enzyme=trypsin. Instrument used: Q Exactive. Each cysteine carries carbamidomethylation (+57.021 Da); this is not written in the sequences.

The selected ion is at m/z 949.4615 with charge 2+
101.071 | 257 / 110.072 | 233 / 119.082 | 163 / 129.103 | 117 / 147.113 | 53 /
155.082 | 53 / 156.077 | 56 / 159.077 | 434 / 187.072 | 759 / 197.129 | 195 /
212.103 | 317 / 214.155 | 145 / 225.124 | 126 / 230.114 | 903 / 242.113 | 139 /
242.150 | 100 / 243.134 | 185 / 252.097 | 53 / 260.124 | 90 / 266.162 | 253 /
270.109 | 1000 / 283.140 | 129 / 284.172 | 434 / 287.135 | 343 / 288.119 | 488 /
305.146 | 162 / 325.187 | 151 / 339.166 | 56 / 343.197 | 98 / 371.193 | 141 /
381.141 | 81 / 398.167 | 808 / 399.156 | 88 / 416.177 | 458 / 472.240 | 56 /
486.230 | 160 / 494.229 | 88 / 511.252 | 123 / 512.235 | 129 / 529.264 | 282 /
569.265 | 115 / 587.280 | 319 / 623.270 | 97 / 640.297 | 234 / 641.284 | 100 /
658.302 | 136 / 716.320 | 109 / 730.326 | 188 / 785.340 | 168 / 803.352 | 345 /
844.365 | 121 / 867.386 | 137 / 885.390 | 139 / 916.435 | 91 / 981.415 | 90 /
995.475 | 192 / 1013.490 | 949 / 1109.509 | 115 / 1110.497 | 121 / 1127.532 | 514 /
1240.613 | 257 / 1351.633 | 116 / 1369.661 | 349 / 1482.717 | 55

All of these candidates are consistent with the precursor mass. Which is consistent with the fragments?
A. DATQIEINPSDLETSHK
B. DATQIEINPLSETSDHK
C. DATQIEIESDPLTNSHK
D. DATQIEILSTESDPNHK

Answer: B (DATQIEINPLSETSDHK). Matched ions (b and y): 13 for A, 16 for B, 11 for C and 11 for D.

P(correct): 99%
Peak identities:
  147.11 y1
  284.17 y2
  486.23 y4
  587.28 y5
  716.32 y6
  803.35 y7
  916.44 y8
  1013.49 y9
  1127.53 y10
  1240.61 y11
  1369.66 y12
  187.07 b2
  288.12 b3
  416.18 b4
  529.26 b5
  658.30 b6
  129.10 y1-18
  266.16 y2-18
  569.27 y5-18
  785.34 y7-18
  995.48 y9-18
  1109.51 y10-18
  1110.50 y10-17
  1351.63 y12-18
  270.11 b3-18
  398.17 b4-18
  399.16 b4-17
  511.25 b5-18
  512.24 b5-17
  640.30 b6-18
  641.28 b6-17
  159.08 a2
  260.12 a3
  212.10 int NP
  214.16 int QI-28
  225.12 int IE-18
  230.11 int TQ
  242.15 int QI
  243.13 int IE
  325.19 int INP
  343.20 int TQI
  371.19 int QIE
  472.24 int TQIE
  101.07 imm. Q
  110.07 imm. H